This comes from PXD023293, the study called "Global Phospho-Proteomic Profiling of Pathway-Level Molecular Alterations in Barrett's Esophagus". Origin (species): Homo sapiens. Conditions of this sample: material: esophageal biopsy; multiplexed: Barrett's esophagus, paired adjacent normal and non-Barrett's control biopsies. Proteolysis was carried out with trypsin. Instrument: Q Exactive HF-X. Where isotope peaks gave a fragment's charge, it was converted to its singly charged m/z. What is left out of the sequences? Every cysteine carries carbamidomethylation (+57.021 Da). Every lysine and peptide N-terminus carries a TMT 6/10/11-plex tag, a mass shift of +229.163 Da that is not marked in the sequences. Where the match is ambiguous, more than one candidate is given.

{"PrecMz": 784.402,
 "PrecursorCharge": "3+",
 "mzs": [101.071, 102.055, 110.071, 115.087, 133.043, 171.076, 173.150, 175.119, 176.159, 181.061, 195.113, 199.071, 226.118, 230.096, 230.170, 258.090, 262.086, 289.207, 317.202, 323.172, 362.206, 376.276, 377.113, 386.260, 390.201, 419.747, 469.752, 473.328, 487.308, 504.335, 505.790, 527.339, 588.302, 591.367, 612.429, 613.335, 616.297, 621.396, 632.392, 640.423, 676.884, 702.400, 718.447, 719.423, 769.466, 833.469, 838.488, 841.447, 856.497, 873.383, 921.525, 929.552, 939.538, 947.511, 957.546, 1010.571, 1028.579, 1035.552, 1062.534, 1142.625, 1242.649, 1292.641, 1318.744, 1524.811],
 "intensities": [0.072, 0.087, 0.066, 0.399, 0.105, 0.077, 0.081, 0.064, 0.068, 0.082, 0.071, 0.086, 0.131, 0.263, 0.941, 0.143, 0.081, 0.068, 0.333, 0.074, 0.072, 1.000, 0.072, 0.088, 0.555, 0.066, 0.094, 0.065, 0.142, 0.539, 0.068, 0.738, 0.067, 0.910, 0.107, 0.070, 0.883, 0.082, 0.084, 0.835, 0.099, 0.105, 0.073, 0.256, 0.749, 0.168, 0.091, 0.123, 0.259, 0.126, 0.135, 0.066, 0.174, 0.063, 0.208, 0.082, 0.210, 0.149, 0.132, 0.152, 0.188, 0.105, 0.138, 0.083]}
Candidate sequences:
  SPLIESTANM[+15.9949]DNNQSQK, 99%
Mods: oxidation on M10
Elemental formula: C91[13C]8H165N25[15N]2O36S
Calculated monoisotopic mass: 2350.1840 Da
Matched intensity: 63%
Cleavages seen: 15 of 16
From protein: Protein phosphatase 1 regulatory subunit 12A (PPP1R12A, O14974)
Location: 299-315
Taxon: Homo sapiens
Annotated peaks:
376.276 y1
230.170 tag ion
591.367 y3
640.423 b4
769.466 b5
527.339 b3
504.335 y2
317.202 b1
856.497 b6
719.423 y4
1028.579 b8
957.546 b7
939.538 b7-H2O
833.469 y5
1142.625 b9
487.308 y2-NH3
1062.534 y7
612.429 a4
702.400 y4-NH3
838.488 b6-H2O
386.260 a2
102.055 imm. E
1010.571 b8-H2O
262.086 int. NM[+15.9949]
377.113 int. NM[+15.9949]D
101.071 imm. Q
289.207 a1
929.552 a7
947.511 y6